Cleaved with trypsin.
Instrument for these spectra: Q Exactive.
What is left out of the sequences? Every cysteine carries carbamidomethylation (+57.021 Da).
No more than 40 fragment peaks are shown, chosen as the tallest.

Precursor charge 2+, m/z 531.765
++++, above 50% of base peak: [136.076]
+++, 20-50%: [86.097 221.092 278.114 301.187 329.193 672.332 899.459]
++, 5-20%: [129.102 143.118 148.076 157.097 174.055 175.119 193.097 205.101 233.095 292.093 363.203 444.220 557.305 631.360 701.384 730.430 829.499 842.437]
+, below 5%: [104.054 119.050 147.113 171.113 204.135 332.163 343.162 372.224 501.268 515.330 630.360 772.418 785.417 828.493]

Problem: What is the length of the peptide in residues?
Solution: 10 residues.

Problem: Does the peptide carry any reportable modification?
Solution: No reportable modification.

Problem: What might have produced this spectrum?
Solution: YGGLDIDGPR [99%]

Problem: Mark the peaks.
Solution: 86.097 imm L/I, 136.076 imm Y, 143.118 internal GL-CO, 171.113 internal GL, 175.119 y1+, 193.097 a2+, 221.092 b2+, 278.114 b3+, 329.193 y3+, 343.162 internal GGLD, 444.220 y4+, 557.305 y5+, 672.332 y6+, 785.417 y7+, 842.437 y8+, 899.459 y9+

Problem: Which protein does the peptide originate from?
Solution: Sel1 domain protein repeat-containing protein (Pden_4745, A1BBB2), residues 59 to 68.

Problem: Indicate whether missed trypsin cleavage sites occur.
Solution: Count: 0.

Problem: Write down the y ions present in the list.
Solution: y1, y3, y4, y5, y6, y7, y8 and y9.

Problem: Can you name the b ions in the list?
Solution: b2 and b3.